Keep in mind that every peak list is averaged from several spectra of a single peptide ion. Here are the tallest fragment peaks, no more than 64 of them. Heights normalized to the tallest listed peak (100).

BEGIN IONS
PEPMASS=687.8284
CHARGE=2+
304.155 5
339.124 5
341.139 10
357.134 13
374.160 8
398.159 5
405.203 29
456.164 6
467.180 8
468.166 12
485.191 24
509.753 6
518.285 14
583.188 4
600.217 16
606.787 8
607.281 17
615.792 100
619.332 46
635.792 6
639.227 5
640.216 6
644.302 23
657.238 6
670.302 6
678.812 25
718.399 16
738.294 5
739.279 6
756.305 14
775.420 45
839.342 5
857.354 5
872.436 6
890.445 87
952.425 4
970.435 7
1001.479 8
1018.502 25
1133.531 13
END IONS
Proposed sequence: SGPDQN(deam)GVTITER
Confidence: firm
Modifications: deamidation on N6; Calculated monoisotopic mass: 1373.6423 Da; Bond coverage: 11 of 12
Fragment assignments: 615.792 -> y11 2+ | 890.445 -> y8 | 619.332 -> y5 | 775.420 -> y7 | 405.203 -> y3 | 678.812 -> parent-H2O 2+ | 1018.502 -> y9 | 485.191 -> b5 | 644.302 -> y12 2+ | 607.281 -> y11-NH3 2+ | 600.217 -> b6 | 718.399 -> y6 | 518.285 -> y4 | 756.305 -> b8 | 357.134 -> b4 | 1133.531 -> y10 | 468.166 -> b5-NH3 | 341.139 -> internal PDQ | 467.180 -> b5-H2O | 1001.479 -> y9-NH3 | 606.787 -> y11-H2O 2+ | 970.435 -> b10 | 640.216 -> b7-NH3 | 456.164 -> internal PDQN(deam) | 739.279 -> b8-NH3 | 509.753 -> y9 2+ | 872.436 -> y8-H2O | 635.792 -> y12-NH3 2+ | 657.238 -> b7 | 839.342 -> b9-H2O | 339.124 -> b4-H2O | 738.294 -> b8-H2O | 304.155 -> y2 | 639.227 -> b7-H2O | 398.159 -> internal GPDQ | 857.354 -> b9 | 952.425 -> b10-H2O | 583.188 -> b6-NH3

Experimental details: Source species: Zea mays. The peptide ions were fragmented by CID.